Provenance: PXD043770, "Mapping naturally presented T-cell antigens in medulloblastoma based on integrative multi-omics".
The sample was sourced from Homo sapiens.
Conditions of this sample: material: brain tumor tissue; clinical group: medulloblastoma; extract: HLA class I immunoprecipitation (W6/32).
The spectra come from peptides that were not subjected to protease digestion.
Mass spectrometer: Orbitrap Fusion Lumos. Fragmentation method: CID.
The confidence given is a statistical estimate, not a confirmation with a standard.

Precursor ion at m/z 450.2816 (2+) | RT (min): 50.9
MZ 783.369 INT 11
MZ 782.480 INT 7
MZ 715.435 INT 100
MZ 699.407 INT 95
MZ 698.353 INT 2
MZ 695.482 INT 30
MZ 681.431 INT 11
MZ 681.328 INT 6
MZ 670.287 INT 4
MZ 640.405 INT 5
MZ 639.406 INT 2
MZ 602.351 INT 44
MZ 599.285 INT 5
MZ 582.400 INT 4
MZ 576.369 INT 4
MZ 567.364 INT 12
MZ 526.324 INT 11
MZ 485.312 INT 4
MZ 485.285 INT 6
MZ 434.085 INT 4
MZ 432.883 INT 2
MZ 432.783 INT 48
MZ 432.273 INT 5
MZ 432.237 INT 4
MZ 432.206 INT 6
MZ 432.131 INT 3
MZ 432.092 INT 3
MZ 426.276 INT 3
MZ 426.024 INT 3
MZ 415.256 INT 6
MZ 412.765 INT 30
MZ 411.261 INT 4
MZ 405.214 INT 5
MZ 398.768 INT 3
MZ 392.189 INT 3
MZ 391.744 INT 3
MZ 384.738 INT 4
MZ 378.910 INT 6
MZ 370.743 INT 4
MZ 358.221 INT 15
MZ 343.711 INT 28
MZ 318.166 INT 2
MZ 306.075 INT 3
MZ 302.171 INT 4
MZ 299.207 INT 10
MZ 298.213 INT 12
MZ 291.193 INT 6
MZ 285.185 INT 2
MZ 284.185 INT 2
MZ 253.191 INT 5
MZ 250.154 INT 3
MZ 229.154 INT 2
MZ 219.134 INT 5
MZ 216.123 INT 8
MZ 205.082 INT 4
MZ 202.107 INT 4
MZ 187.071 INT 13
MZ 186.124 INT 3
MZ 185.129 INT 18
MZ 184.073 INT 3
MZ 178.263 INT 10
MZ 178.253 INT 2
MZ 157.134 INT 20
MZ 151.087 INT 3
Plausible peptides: {"ALLGKVIEG": "99%"}
Formula: C41H74N10O12
Calculated monoisotopic mass: 898.5488 Da
Precursor mass error: -0.1 ppm
Explained intensity: 43%
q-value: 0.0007
Taxon: Homo sapiens
Order taken from the database: A1-L2, G4-V6
Interpreted peaks: 157.134 a2, 185.129 b2, 186.124 int(GK), 187.071 y2-H2O, 205.082 y2, 298.213 b3, 299.207 int(LGK), 318.166 y3, 358.221 y7^2, 412.765 b8^2, 582.400 b6, 602.351 y6, 695.482 b7, 715.435 y7